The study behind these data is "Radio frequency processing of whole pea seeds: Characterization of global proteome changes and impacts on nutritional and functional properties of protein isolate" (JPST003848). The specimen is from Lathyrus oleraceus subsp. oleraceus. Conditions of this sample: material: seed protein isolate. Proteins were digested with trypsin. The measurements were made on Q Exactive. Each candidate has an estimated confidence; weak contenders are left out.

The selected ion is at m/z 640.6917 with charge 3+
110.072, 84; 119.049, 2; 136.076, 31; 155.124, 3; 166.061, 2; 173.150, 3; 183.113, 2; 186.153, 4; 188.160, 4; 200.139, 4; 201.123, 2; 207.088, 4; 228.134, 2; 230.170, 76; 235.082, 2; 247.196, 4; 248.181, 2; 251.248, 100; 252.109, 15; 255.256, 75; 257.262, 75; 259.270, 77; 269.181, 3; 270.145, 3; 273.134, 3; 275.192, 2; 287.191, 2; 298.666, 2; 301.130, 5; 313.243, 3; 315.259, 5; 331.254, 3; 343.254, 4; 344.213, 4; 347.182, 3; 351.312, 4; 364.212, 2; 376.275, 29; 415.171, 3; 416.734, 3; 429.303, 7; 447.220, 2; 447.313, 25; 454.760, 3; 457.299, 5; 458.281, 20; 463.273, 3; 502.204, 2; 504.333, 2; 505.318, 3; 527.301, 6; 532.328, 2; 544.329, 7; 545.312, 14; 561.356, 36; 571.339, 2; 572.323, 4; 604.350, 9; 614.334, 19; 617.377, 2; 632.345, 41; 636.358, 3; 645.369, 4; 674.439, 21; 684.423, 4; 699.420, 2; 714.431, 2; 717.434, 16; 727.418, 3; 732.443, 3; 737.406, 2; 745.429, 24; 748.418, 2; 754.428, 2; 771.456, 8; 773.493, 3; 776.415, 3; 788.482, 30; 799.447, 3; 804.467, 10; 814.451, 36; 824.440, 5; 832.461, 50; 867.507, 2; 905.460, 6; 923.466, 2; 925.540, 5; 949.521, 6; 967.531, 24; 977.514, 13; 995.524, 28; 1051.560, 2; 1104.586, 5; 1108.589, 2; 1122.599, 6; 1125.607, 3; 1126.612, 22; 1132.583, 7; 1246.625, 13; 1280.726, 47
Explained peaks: 110.07 -> H immonium, 136.08 -> Y immonium, 183.11 -> int. SI-H2O, 200.14 -> int. NI-CO, 201.12 -> int. SI, 228.13 -> int. NI, 230.17 -> intact tag, 252.11 -> int. HN, 273.13 -> int. YH-CO, 301.13 -> int. YH, 364.21 -> b(4)-H2O²⁺, 376.28 -> y(1), 415.17 -> int. YHN, 416.73 -> b(5)²⁺, 429.30 -> y(2)-H2O, 447.31 -> y(2), 454.76 -> y(6)-NH3²⁺, 458.28 -> b(1), 463.27 -> y(6)²⁺, 502.20 -> int. SYHN, 527.30 -> b(2)-H2O, 544.33 -> y(3)-NH3, 545.31 -> b(2), 561.36 -> y(3), 604.35 -> a(3), 614.33 -> b(3)-H2O, 632.35 -> b(3), 674.44 -> y(4), 717.43 -> a(4), 727.42 -> b(4)-H2O, 745.43 -> b(4), 771.46 -> y(5)-NH3, 788.48 -> y(5), 804.47 -> a(5), 814.45 -> b(5)-H2O, 832.46 -> b(5), 925.54 -> y(6), 967.53 -> a(6), 977.51 -> b(6)-H2O, 995.52 -> b(6), 1104.59 -> a(7), 1132.58 -> b(7), 1246.63 -> b(8)
Candidate: [TMT6plex]-K[Succinyl]SSISYHNINAK[TMT6plex]
Certainty: 0.90
Chemical formula: C79[13C]8H140N20[15N]2O26; Calculated mass: 1919.0518 Da; Intensity explained: 57%; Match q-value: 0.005; Protein match: p54 protein (p54, O49927); Species: Pisum sativum; Order not shown by the fragments: none